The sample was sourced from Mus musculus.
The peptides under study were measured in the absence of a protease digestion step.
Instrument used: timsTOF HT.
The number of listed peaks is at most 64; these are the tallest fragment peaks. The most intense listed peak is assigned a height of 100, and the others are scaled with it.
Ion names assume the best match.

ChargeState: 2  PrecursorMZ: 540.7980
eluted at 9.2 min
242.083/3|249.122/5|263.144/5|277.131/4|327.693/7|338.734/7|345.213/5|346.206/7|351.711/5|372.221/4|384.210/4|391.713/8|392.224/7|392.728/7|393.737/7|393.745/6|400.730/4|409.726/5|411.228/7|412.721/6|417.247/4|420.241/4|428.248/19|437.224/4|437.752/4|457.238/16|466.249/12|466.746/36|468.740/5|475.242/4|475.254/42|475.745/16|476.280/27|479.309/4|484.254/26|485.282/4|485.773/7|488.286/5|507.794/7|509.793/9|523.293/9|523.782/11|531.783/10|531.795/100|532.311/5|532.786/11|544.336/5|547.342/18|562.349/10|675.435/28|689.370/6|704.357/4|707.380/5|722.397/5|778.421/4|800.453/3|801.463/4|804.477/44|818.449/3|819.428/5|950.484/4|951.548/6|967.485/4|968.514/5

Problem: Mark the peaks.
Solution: 263.144 -> y2; 547.342 -> y4; 675.435 -> y5; 804.477 -> y6; 951.548 -> y7; 476.280 -> y7²⁺; 818.449 -> b6; 409.726 -> b6²⁺; 475.254 -> b7²⁺; 393.737 -> y6-H2O²⁺; 800.453 -> b6-H2O; 400.730 -> b6-H2O²⁺; 466.249 -> b7-H2O²⁺; 466.746 -> b7-NH3²⁺; 249.122 -> a2; 531.795 -> prec-H2O²⁺

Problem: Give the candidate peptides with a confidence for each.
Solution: EFEKRKML
How sure: 99%

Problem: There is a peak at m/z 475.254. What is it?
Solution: The ion b7²⁺ accounts for m/z 475.254: the first 7 residues (EFEKRKM), charge 2+.